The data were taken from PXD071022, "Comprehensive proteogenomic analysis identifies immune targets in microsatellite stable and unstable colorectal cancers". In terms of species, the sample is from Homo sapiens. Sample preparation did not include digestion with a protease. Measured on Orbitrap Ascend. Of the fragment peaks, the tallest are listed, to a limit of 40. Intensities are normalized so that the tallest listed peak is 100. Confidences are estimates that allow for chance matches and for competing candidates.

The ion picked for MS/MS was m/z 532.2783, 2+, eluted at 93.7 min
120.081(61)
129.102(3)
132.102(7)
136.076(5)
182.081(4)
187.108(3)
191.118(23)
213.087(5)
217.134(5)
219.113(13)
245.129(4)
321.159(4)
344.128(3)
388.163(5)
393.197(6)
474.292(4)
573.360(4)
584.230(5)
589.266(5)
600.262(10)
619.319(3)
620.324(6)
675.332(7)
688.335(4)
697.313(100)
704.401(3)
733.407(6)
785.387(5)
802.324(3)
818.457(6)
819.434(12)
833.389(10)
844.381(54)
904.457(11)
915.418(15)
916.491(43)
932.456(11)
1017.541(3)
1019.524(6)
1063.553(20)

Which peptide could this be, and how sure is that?
FPDMVKDVI
Probability correct: 0.99
Competing matches: none

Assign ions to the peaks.
132.10 [y1]; 474.29 [y4]; 573.36 [y5]; 704.40 [y6]; 819.43 [y7]; 916.49 [y8]; 245.13 [b2]; 833.39 [b7]; 932.46 [b8]; 217.13 [a2]; 904.46 [a8]; 1063.55 [p]; 344.13 [internal-PDM]; 120.08 [Imm-F]

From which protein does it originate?
Necdin (NDN, Q99608), residues 121 to 129.

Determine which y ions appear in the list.
y1, y4, y5, y6, y7 and y8.